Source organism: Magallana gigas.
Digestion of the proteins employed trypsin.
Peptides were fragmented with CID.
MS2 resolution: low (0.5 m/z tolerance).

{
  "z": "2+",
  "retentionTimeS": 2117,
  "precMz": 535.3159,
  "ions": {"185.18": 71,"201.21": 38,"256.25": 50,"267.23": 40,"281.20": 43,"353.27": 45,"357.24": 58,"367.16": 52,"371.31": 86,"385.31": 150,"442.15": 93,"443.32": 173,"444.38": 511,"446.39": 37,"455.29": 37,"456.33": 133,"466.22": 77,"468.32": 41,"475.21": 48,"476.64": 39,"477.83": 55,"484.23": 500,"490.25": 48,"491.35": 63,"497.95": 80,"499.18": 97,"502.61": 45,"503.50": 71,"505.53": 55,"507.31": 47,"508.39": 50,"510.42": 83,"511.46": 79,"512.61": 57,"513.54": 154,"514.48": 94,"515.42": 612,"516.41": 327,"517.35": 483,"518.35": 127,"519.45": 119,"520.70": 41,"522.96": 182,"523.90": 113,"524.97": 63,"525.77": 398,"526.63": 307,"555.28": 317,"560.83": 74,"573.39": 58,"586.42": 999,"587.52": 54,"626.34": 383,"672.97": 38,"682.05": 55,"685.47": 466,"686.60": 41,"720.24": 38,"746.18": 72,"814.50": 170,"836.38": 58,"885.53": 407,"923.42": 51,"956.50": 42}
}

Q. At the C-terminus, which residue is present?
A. It is lysine (K).

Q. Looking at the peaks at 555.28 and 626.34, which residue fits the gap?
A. Between the peaks lies a gap of 71.06, matching alanine (A), for which the residue mass is 71.04.

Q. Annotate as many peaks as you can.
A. y4 444.38 | y5 +A 515.42 | y6 +A 586.42 | y7 +V 685.47 | y8 +E 814.50 | y9 +A 885.53 | y9++ 443.32 | y10 +A 956.50 | b2 +IA 185.18 | b3 +A 256.25 | b4 +E 385.31 | b5 +V 484.23 | b6 +A 555.28 | b7 +A 626.34 | b9 +PL 836.38 | b10 +S 923.42 | b4-H2O 367.16 | b5-H2O 466.22 | a4 357.24 | a5 456.33 | y6 M+1 587.52 | y7 M+1 686.60

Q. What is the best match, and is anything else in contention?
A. IAAEVAAPLSK
ID confidence: firm, 99%

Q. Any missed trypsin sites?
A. None present.

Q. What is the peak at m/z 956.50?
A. The annotation at m/z 956.50 is y10, which stands for the last 10 residues (AAEVAAPLSK), charge 1+.

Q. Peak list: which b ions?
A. b2, b3, b4, b5, b6, b7, b9 and b10.